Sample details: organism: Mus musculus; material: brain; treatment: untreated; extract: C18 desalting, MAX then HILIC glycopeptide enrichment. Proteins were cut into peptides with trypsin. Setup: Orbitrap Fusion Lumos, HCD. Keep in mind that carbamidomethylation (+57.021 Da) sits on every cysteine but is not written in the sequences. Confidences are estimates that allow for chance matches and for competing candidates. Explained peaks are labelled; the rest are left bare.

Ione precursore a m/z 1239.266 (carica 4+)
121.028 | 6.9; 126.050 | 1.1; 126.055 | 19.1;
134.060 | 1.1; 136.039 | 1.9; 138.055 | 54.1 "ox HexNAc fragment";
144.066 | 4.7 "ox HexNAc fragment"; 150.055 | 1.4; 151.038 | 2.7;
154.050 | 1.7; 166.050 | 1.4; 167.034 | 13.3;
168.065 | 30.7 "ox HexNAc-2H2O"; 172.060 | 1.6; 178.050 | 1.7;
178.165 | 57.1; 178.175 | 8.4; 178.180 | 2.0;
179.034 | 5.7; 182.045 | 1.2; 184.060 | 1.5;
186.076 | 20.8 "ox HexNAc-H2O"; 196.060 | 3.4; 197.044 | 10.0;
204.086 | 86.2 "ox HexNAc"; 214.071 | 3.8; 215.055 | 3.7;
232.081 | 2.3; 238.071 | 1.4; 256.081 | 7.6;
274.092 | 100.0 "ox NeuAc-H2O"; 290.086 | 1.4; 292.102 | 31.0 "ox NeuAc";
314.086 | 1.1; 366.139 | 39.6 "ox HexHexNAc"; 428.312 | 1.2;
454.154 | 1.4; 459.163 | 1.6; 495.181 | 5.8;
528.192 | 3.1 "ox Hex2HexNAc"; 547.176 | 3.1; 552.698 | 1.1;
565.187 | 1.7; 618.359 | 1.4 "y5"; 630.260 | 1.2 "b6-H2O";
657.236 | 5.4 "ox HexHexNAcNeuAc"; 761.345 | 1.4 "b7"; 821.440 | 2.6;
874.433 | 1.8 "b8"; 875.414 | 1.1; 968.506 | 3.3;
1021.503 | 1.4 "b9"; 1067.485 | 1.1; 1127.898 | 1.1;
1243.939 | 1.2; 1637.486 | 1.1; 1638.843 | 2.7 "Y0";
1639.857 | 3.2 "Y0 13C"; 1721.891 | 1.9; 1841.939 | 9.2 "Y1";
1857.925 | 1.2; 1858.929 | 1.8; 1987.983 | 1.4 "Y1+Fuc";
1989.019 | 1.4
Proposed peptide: MTQESALIFPFLNK, glycosylated (about 3315 Da of glycan, composition uncertain)
Posterior probability: 90%
Other contenders: nothing close
Precursor neutral mass: 4953.035 Da